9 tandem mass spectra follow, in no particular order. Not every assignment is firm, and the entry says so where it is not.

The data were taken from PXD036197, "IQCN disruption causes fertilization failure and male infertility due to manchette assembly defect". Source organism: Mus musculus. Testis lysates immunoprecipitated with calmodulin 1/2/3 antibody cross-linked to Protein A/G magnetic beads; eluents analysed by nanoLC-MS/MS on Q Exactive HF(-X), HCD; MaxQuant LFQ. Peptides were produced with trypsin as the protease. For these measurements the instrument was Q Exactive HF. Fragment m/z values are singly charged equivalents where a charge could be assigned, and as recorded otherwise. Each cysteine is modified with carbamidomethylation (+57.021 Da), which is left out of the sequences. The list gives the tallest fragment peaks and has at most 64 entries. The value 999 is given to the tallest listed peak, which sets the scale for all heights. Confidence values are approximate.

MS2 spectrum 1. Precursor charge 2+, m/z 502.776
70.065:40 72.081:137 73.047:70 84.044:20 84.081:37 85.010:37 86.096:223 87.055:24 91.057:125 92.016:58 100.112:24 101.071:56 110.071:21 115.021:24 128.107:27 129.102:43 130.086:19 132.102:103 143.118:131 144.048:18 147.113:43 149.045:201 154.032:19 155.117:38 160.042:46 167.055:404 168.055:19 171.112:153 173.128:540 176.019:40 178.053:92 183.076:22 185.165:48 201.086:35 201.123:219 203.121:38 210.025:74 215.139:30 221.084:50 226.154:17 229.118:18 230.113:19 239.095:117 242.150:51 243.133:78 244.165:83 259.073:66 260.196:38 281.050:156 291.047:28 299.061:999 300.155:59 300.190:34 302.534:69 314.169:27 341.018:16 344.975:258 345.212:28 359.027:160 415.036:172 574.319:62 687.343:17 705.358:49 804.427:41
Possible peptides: {"SIVMTQTPK": 0.85}
Assignments:
mz,ion
147.113,y1
244.165,y2
345.212,y3
574.319,y5
705.358,y6
804.427,y7
201.123,b2
300.190,b3
129.102,y1-H2O
130.086,y1-NH3
226.154,y2-H2O
687.343,y6-H2O
173.128,a2
70.065,immonium P
72.081,immonium V
84.044,immonium Q-NH3
84.081,immonium K-NH3
86.096,immonium L/I
101.071,immonium Q

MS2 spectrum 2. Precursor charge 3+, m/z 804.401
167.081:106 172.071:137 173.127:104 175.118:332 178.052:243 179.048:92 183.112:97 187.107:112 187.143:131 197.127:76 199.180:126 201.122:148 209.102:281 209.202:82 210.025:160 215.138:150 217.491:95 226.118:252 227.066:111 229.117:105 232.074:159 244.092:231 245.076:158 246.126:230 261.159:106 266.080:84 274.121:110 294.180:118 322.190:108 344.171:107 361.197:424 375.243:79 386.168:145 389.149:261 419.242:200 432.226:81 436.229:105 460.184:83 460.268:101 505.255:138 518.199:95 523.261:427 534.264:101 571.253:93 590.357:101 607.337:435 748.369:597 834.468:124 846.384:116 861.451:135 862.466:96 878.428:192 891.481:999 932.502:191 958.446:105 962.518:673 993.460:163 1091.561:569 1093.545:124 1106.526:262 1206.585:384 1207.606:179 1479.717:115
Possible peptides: {"AHLNSPQLACLDEAGNLFVWR": 0.99}
Assignments:
mz,ion
175.118,y1
361.197,y2
460.268,y3
607.337,y4
834.468,y6
891.481,y7
962.518,y8
1091.561,y9
1206.585,y10
1479.717,y12
209.102,b2
322.190,b3
436.229,b4
523.261,b5
748.369,b7
861.451,b8
932.502,b9
846.384,b16^2
344.171,y2-NH3
1093.545,y19-NH3^2
505.255,b5-H2O
172.071,int GN
201.122,int LD-CO
226.118,int PQ
227.066,int DE-H2O
229.117,int LD
232.074,int AC
245.076,int DE
246.126,int CL-CO
261.159,int LF
274.121,int CL
389.149,int CLD
432.226,int GNLF
460.184,int ACLD

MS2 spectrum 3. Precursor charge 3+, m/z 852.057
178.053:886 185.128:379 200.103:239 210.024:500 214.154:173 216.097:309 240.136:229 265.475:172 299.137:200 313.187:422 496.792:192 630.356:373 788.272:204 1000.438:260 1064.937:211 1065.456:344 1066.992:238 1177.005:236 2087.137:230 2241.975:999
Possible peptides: {"IAQLEEELEEEQSNMELLNDR plus a sodium ion in place of a proton (+21.982 Da), site not determined": 0.40}
Assignments:
mz,ion
630.356,y5
2241.975,y18
185.128,b2
313.187,b3
1177.005,y19-NH3^2
200.103,int AQ
216.097,int QS

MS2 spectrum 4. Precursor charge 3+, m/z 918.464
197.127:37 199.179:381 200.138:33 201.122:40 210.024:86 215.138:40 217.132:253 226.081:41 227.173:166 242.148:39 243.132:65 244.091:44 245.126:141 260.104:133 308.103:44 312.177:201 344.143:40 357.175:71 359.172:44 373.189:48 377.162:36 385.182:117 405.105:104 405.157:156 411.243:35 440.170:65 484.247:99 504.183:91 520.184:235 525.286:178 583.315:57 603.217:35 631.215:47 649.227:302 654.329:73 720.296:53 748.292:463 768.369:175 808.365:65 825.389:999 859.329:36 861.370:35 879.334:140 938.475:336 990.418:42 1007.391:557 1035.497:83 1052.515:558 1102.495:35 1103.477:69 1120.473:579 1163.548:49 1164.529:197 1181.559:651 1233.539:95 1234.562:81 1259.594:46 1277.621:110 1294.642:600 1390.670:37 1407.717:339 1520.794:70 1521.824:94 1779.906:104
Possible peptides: {"ILPFCDEVMQLLLENLGNENVHR": 0.99}
Assignments:
mz,ion
312.177,y2
411.243,y3
525.286,y4
654.329,y5
768.369,y6
825.389,y7
938.475,y8
1052.515,y9
1181.559,y10
1294.642,y11
1407.717,y12
1520.794,y13
1779.906,y15
227.173,b2
808.365,y7-NH3
1035.497,y9-NH3
1163.548,y10-H2O
1164.529,y10-NH3
1277.621,y11-NH3
199.179,a2
215.138,int LE-CO
217.132,int PF-CO
226.081,int EN-H2O
242.148,int QL
243.132,int LE
244.091,int EN
245.126,int PF
260.104,int MQ
308.103,int FC
344.143,int DEV
357.175,int LEN
359.172,int VMQ
373.189,int MQL
405.105,int CDE
405.157,int PFC
520.184,int PFCD
649.227,int PFCDE
748.292,int PFCDEV

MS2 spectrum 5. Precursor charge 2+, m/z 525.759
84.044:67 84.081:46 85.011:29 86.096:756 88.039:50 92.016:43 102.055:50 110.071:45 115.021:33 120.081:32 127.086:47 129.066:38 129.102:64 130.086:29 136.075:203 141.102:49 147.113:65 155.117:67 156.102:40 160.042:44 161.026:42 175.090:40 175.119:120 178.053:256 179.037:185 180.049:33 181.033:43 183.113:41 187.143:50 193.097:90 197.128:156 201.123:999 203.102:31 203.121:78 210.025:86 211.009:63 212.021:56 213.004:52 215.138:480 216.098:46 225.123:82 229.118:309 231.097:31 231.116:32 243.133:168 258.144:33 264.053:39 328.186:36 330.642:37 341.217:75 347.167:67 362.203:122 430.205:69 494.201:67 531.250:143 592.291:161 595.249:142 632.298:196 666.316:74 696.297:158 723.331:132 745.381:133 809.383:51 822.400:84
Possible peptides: {"DIVMTQ(+0.98)SQK": 0.95}
Assignments:
mz,ion
147.113,y1
362.203,y3
592.291,y5
723.331,y6
822.400,y7
229.118,b2
328.186,b3
129.102,y1-H2O
130.086,y1-NH3
258.144,y2-NH3
88.039,a1
201.123,a2
84.044,immonium Q-NH3
84.081,immonium K-NH3
86.096,immonium L/I

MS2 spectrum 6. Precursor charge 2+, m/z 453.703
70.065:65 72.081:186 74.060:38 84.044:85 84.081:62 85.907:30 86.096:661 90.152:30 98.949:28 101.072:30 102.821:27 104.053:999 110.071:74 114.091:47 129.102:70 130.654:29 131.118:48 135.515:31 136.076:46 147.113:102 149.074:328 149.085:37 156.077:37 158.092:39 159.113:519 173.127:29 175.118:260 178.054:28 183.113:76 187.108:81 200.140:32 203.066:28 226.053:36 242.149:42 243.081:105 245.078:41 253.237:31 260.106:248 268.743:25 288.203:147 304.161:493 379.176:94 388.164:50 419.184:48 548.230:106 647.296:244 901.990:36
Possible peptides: {"MQVEDER": 0.98}
Assignments:
mz,ion
175.118,y1
304.161,y2
419.184,y3
548.230,y4
647.296,y5
260.106,b2
158.092,y1-NH3
379.176,y6-H2O^2
243.081,b2-NH3
245.078,int ED
72.081,immonium V
84.044,immonium E-H2O
101.072,immonium Q
104.053,immonium M

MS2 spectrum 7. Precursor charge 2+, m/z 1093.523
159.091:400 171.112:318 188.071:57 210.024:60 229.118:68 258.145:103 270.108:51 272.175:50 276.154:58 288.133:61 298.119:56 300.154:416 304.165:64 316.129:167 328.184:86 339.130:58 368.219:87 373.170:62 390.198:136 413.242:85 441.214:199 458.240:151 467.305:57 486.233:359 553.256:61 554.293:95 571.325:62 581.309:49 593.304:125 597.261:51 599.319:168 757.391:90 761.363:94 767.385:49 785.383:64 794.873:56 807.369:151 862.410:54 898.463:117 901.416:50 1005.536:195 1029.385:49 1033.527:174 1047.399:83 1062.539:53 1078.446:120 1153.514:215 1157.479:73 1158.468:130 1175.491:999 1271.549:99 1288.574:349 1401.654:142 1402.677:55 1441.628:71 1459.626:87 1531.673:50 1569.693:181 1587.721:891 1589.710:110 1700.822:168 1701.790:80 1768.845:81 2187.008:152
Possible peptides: {"GLEWIGEIHPDSGTINYTPS": 0.90}
Assignments:
mz,ion
1288.574,y12
1401.654,y13
1587.721,y15
171.112,b2
300.154,b3
486.233,b4
599.319,b5
785.383,b7
898.463,b8
1271.549,y12-NH3
581.309,b5-H2O
458.240,a4
571.325,a5
288.133,int EW-CO
298.119,int EW-H2O
316.129,int EW
159.091,immonium W

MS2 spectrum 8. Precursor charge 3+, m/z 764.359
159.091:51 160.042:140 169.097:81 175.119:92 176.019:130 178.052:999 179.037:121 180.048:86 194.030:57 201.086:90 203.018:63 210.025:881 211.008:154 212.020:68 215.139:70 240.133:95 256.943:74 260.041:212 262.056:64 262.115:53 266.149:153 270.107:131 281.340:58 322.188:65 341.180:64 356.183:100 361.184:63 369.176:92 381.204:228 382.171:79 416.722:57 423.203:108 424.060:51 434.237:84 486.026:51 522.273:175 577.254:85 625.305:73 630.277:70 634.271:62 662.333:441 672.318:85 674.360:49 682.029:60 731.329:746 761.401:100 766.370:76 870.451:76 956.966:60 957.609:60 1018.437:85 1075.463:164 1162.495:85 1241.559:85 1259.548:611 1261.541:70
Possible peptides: {"PAAPPPMVAEAPSGGTEPGSEGER": 0.99}
Assignments:
mz,ion
175.119,y1
361.184,y3
577.254,y5
634.271,y6
731.329,y7
1018.437,y10
1075.463,y11
1162.495,y12
1259.548,y13
630.277,y13^2
169.097,b2
240.133,b3
434.237,b5
662.333,b7
761.401,b8
266.149,int APP
369.176,int AEAP
423.203,int PPPM
522.273,int PPPMV

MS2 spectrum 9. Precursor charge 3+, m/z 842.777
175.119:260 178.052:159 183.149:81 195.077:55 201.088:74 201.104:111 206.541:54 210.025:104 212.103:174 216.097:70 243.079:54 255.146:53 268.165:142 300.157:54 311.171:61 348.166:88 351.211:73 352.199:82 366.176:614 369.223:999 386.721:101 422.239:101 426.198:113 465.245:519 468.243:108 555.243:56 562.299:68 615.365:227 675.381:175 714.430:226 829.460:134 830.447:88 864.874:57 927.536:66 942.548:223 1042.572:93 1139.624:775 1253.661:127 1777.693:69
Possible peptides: {"DLHVPIPAVAEMNPNVN(+0.98)VFVPPR": 0.90, "DLHVPIPAVAEMNPN(+0.98)VNVFVPPR": 0.10}
The doubt is over which residue is modified.
Assignments, assuming the first:
mz,ion
175.119,y1
369.223,y3
615.365,y5
714.430,y6
829.460,y7
1042.572,y9
1139.624,y10
1253.661,y11
366.176,b3
465.245,b4
562.299,b5
675.381,b6
386.721,b7^2
422.239,b8^2
942.548,b9
255.146,y2-NH3
352.199,y3-NH3
348.166,b3-H2O
201.088,int AE
212.103,int NP
268.165,int PAV
300.157,int VAE
311.171,int PNV
426.198,int PNVN(+0.98)
468.243,int PAVAE